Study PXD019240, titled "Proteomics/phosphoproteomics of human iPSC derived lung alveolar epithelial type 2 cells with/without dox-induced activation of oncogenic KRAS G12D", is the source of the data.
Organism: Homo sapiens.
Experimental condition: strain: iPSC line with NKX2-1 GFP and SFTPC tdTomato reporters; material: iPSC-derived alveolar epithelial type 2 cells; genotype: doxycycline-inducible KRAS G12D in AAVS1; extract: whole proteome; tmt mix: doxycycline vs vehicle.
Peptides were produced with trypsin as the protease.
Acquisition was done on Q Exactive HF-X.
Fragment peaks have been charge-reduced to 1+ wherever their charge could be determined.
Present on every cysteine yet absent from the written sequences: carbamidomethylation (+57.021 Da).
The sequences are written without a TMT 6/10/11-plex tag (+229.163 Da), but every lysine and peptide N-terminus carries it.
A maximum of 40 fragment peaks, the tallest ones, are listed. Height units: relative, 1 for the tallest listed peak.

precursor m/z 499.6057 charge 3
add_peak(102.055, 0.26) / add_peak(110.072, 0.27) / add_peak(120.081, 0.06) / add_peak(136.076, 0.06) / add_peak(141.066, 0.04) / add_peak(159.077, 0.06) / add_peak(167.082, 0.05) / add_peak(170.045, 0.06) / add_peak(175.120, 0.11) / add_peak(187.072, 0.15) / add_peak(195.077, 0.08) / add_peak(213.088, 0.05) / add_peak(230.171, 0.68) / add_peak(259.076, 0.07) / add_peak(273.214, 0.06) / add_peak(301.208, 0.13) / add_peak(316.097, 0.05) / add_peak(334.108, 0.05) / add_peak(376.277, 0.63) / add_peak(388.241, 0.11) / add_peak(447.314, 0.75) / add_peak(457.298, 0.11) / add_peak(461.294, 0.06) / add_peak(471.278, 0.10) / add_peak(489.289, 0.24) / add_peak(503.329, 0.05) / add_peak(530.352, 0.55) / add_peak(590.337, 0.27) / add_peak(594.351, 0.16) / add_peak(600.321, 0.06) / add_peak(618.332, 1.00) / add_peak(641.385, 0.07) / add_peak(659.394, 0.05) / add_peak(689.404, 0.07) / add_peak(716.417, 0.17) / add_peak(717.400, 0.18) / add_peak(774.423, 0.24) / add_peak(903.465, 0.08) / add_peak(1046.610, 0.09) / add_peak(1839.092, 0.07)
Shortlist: {"ASTEVGEM[Oxidation]AK": "confident, 99%"}
Elemental formula: C57[13C]8H111N13[15N]2O22S | Share of listed intensity explained: 83% | Cleavages seen: 9 of 9 | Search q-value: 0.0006 | Protein match: Adenylate kinase 4, mitochondrial (AK4, P27144) | Location: 46-55 | Observed mass: 1495.795 Da
Ions assigned:
imm(E): 102.055
internal-GE-CO: 159.077
internal-GE: 187.072
cleaved tag: 230.171
a(1): 273.214
b(1): 301.208
internal-GEM[Oxidation]-H2O: 316.097
internal-GEM[Oxidation]: 334.108
y(1): 376.277
b(2): 388.241
y(2): 447.314
a(3): 461.294
b(3)-H2O: 471.278
b(3): 489.289
y(3)-CH4SO: 530.352
a(4): 590.337
y(3): 594.351
b(4)-H2O: 600.321
b(4): 618.332
y(4)-CH4SO: 659.394
a(5): 689.404
y(5)-CH4SO: 716.417
b(5): 717.400
b(6): 774.423
b(7): 903.465